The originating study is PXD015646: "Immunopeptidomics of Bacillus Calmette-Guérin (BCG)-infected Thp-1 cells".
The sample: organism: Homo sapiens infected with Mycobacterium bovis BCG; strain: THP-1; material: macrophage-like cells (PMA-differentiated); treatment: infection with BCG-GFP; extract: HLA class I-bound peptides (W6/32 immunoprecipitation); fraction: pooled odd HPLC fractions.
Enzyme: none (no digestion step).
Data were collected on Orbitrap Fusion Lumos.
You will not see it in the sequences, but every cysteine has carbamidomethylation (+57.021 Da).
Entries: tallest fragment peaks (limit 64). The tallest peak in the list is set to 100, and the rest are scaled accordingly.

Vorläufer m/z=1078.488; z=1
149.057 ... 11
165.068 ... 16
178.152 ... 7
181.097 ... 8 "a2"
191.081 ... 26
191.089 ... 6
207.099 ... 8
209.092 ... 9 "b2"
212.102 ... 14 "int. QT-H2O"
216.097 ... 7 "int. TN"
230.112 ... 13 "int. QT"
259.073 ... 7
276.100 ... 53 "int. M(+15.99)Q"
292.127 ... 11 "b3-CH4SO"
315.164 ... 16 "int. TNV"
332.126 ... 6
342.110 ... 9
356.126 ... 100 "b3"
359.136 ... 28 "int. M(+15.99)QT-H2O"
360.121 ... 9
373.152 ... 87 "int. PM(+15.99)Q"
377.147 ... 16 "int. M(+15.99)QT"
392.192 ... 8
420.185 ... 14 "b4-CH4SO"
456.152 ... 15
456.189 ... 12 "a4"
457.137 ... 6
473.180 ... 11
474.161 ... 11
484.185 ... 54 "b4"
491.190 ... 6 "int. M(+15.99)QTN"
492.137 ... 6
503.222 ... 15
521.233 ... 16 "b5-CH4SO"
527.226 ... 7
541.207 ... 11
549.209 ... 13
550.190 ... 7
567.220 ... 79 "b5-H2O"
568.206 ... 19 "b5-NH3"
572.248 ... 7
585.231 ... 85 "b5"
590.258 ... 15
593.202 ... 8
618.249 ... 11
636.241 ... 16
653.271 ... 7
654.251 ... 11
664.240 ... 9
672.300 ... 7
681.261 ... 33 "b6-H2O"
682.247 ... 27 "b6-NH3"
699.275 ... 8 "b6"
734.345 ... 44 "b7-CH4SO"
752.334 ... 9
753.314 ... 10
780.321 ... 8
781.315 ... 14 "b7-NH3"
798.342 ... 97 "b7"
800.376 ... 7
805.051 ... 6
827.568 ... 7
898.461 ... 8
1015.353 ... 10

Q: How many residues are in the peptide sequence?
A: It contains 9 residues.

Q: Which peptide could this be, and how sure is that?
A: (-17.03)-QPM(+15.99)QTNVVY
Certainty: 0.99

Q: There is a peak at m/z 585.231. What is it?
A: Ion b5 is the peak at m/z 585.231: the first 5 residues (QPMQT), charge 1+.

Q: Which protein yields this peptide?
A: Nuclear factor of activated T-cells, cytoplasmic 3 (NFATC3, Q12968, Homo sapiens), residues 803 to 811.